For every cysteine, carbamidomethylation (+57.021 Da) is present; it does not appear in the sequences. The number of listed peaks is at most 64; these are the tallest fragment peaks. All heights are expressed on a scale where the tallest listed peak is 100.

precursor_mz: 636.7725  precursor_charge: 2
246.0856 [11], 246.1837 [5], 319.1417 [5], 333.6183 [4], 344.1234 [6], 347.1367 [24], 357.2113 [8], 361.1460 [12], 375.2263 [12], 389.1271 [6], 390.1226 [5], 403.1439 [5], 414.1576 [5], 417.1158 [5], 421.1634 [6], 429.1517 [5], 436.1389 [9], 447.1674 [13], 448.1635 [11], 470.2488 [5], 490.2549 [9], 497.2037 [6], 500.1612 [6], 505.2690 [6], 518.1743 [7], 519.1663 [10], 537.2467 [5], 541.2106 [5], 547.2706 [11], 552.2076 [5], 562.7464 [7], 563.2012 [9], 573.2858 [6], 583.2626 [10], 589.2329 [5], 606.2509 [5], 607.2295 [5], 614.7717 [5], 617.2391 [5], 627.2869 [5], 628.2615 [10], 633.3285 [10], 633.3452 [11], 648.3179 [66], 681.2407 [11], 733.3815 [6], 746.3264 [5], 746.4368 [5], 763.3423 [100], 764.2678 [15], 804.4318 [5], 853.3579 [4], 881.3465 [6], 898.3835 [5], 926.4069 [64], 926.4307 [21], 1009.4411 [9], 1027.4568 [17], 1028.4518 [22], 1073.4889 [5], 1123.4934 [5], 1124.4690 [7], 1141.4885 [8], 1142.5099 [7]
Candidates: {"MNTYDTGDEVK": 0.99}
Modified residues: none
Elemental formula: C52H81N13O22S
Monoisotopic mass: 1271.5340 Da
Precursor mass error: -2.8 ppm
Share of listed intensity explained: 53%
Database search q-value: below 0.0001
Residues whose order the peaks leave open: V10-K11
Identified fragments:
763.3423  y7
648.3179  y6
926.4069  y8
347.1367  b3
1027.4568  y9
375.2263  y3
547.2706  y5
628.2615  prec-NH3^2+
1009.4411  y9-H2O
490.2549  y4
1141.4885  y10
357.2113  y3-H2O
562.7464  y10-NH3^2+
1124.4690  y10-NH3
389.1271  internal-DTGD
403.1439  internal-TGDE
746.3264  y7-NH3
246.1837  y2
1123.4934  y10-H2O
319.1417  a3

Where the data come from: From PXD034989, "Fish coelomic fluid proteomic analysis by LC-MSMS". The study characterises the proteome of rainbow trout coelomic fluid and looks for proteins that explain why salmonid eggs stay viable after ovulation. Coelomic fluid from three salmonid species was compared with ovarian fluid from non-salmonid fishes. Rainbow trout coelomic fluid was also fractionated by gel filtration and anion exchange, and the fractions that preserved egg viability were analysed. Cleaved with trypsin. Instrument = timsTOF Pro.